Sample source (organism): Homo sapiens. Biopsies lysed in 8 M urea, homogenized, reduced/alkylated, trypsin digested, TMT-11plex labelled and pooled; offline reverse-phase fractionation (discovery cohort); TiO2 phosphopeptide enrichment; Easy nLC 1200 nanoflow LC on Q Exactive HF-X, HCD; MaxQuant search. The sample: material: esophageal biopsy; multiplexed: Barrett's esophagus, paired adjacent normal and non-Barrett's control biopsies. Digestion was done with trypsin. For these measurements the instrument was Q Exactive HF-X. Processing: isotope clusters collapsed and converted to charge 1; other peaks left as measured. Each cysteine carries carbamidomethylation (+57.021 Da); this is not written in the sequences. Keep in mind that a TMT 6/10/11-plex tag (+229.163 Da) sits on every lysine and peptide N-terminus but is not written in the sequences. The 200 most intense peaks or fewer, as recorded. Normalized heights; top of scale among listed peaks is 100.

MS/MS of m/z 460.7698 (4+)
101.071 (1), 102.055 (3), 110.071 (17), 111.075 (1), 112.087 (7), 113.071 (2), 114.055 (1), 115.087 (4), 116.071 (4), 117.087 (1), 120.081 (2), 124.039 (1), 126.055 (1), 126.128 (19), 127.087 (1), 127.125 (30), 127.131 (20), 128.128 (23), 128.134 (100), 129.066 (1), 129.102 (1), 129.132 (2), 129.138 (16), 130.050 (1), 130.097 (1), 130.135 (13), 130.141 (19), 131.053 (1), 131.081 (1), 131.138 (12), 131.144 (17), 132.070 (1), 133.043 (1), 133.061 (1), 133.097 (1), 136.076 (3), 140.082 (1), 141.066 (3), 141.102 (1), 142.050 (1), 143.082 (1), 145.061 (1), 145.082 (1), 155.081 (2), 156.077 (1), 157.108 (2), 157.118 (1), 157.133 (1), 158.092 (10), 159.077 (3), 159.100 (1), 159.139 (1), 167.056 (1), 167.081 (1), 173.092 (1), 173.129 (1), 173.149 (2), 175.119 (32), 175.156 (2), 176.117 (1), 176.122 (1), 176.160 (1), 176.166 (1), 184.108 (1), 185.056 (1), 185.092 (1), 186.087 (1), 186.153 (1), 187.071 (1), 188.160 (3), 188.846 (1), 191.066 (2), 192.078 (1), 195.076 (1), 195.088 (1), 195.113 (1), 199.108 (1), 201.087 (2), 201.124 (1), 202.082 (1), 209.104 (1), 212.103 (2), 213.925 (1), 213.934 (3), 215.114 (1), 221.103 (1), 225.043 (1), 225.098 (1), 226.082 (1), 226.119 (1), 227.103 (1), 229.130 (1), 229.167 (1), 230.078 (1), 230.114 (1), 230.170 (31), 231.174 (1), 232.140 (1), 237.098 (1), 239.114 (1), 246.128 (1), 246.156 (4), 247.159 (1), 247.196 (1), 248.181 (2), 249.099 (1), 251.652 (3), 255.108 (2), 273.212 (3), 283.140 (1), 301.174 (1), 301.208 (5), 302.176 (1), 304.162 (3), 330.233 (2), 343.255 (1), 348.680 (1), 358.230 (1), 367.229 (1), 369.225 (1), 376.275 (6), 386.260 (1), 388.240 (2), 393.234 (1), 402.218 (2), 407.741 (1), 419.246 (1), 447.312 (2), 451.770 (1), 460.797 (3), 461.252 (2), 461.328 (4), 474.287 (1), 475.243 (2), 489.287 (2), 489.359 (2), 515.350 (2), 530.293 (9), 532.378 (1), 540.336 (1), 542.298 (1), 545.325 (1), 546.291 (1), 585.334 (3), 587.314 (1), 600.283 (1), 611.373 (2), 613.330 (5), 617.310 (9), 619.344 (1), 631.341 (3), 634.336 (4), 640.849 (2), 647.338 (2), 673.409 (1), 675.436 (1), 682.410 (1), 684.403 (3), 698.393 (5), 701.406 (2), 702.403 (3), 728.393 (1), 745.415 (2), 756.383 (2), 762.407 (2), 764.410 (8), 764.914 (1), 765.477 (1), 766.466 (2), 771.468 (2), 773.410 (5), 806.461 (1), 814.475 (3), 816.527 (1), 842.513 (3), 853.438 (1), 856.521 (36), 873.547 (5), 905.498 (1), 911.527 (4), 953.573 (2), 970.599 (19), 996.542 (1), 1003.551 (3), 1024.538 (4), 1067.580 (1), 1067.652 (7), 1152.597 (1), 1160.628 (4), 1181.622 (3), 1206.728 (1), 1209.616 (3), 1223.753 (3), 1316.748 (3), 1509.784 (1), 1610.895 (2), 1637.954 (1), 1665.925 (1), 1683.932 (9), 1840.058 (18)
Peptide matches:
#1 ASNDRPPGAGGVKR - 99%
PTMs: only the fixed ones; Calculated monoisotopic mass: 1839.0481 Da; Mass error: +1.1 ppm; Cleavages seen: 11 of 13; Protein's organism: Homo sapiens; Measured neutral mass: 1839.050 Da
Ion assignments: 175.119 [y1]; 532.378 [y2]; 816.527 [y6]; 873.547 [y7]; 970.599 [y8]; 1067.652 [y9]; 1223.753 [y10]; 301.208 [b1]; 388.240 [b2]; 617.310 [b4]; 773.410 [b5]; 1024.538 [b8]; 1152.597 [b10]; 1209.616 [b11]; 157.108 [y1-H2O]; 158.092 [y1-NH3]; 515.350 [y2-NH3]; 856.521 [y7-NH3]; 953.573 [y8-NH3]; 1206.728 [y10-NH3]; 600.283 [b4-NH3]; 756.383 [b5-NH3]; 853.438 [b6-NH3]; 273.212 [a1]; 474.287 [a3]; 745.415 [a5]; 996.542 [a8]; 1181.622 [a11]; 1840.058 [precursor]; 186.087 [internal GAG]; 226.119 [internal PGA]; 283.140 [internal PGAG]; 112.087 [imm(R-NH3)]; 230.170 [tag ion]; 126.128 [reporter ion]; 127.125 [reporter ion]; 127.131 [reporter ion]; 128.128 [reporter ion]; 128.134 [reporter ion]; 129.132 [reporter ion]; 129.138 [reporter ion]; 130.135 [reporter ion]; 130.141 [reporter ion]; 131.138 [reporter ion]; 131.144 [reporter ion]; 176.122 [y1 iso1]; 231.174 [tag ion iso1]